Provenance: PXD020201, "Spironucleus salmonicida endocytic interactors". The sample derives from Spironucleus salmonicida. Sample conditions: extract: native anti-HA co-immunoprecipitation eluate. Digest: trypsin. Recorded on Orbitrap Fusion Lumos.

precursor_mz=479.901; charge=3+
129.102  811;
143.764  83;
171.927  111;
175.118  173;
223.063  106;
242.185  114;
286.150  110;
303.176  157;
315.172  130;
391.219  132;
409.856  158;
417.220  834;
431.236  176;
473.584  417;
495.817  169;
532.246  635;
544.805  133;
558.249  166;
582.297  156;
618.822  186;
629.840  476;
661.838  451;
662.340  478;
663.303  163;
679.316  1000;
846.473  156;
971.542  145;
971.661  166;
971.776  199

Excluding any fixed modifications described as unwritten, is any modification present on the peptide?
Yes, this peptide has oxidation on M6.

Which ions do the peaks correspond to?
- 175.12: y1
- 303.18: y2
- 417.22: y3
- 532.25: y4
- 679.32: y5
- 242.19: b2
- 286.15: y2-NH3

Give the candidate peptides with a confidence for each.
{"LKQNQM[+15.9949]FDNQR": "very strong, 99%"}

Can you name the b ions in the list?
b2.